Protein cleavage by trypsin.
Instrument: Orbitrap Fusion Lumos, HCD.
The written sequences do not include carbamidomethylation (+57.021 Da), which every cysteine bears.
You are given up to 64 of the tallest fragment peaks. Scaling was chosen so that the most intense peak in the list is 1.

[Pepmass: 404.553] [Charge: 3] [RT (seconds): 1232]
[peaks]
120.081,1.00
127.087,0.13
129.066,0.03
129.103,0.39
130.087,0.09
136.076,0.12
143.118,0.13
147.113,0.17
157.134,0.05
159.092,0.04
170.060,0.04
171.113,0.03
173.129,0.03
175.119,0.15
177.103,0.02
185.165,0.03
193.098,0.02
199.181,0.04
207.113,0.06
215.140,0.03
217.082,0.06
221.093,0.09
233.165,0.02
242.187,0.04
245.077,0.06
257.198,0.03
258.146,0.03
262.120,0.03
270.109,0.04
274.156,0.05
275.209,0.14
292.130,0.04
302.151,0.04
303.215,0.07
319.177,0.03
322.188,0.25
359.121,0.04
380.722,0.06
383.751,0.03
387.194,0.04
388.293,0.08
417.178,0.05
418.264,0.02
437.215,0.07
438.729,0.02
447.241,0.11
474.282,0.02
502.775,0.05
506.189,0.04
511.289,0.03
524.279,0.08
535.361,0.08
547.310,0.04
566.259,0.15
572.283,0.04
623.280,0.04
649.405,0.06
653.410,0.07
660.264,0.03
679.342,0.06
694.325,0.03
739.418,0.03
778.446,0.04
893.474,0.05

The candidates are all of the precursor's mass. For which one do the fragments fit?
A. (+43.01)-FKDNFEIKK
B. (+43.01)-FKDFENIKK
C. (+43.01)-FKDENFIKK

C, that is, (+43.01)-FKDENFIKK. b and y ions that find a matching peak: 8 for A, 8 for B and 10 for C.

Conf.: 0.85
Assigned peaks: 120.081 = imm F, 129.103 = y1-H2O, 147.113 = y1, 275.209 = y2, 447.241 = y7^2+, 130.087 = y1-NH3, 535.361 = y4, 388.293 = y3, 245.077 = int DE, 217.082 = int DE-CO, 649.405 = y5, 380.722 = y6-H2O^2+, 502.775 = y8-NH3^2+, 417.178 = b3-NH3, 893.474 = y7, 302.151 = b2-NH3, 359.121 = int DEN, 778.446 = y6, 242.187 = int IK, 506.189 = int DENF, 257.198 = y2-H2O, 319.177 = b2, 511.289 = y8^2+, 262.120 = int NF, 660.264 = b5-NH3, 438.729 = y7-NH3^2+